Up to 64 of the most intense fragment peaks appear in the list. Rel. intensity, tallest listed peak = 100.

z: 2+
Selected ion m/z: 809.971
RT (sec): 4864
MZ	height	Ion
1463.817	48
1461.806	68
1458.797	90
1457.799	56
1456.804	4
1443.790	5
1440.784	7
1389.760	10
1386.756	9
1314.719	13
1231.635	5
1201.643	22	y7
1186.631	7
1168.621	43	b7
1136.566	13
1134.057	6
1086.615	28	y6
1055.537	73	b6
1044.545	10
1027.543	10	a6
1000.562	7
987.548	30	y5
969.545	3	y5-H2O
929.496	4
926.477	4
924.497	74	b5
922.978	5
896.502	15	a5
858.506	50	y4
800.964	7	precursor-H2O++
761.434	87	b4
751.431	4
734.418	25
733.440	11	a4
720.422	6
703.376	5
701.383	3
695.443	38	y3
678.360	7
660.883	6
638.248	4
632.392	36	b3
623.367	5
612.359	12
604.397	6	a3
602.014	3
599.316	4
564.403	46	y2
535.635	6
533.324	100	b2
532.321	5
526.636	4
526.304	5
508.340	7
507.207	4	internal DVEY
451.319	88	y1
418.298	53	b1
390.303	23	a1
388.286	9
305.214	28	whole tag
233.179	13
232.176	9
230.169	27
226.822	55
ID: [TMTpro]-LDVEYMIK[TMTpro]
Reliability: near certain, 99%
Mods: a TMTpro tag on the N-terminus and a TMTpro tag on K8; Formula: C62[13C]14H125N11[15N]4O20S; Share of listed intensity explained: 60%; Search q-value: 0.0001; Organism: Bdellovibrio bacteriovorus; Stretches of unproven order: none

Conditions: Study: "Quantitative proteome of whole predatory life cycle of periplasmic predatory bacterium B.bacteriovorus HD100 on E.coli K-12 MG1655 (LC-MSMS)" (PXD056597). This one is from Bdellovibrio bacteriovorus HD100. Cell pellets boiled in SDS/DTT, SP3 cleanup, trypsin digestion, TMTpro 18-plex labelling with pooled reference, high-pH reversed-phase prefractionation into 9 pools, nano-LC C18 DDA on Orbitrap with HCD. The sample: strain: HD100 and K-12 MG1655; material: cell pellet; genotype: wild type; medium: Ca/HEPES buffer. Protein cleavage by trypsin. What were the spectra measured on? Orbitrap Fusion Lumos.